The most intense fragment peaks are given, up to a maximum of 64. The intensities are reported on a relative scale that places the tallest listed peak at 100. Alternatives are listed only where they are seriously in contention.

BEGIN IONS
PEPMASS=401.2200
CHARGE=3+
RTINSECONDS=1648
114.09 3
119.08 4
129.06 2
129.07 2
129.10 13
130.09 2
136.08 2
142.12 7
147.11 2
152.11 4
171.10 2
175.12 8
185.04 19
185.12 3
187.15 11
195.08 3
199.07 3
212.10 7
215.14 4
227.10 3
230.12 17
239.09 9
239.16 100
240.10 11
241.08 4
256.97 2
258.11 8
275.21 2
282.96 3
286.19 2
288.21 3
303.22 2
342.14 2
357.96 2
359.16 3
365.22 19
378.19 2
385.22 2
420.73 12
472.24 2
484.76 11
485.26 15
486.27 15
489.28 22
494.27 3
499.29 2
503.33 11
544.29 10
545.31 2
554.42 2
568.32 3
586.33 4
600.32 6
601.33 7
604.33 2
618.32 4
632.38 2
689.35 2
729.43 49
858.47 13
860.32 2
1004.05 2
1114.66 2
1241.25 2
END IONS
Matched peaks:
- y(1), 147.11
- y(2), 303.22
- y(4), 503.33
- y(5), 632.38
- y(6), 729.43
- y(6)^2+, 365.22
- y(7), 858.47
- y(9)^2+, 544.29
- b(2), 215.14
- b(4), 472.24
- y(1)-H2O, 129.10
- y(1)-NH3, 130.09
- y(2)-NH3, 286.19
- y(7)-H2O^2+, 420.73
- y(8)-H2O^2+, 484.76
- y(8)-NH3^2+, 485.26
- a(2), 187.15
- internal TQE, 359.16
- internal ESIR, 486.27
Proposed peptides:
1. LTQEPESIRK via the M+1 peak (0.75)
2. LTQ[Deamidated]EPESIRK (0.10)
Protein match: Clathrin light chain B (CLTB, P09497)
Position in protein: 96-105

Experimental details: Organism: Homo sapiens. The digestion used trypsin. How were the ions fragmented? By HCD.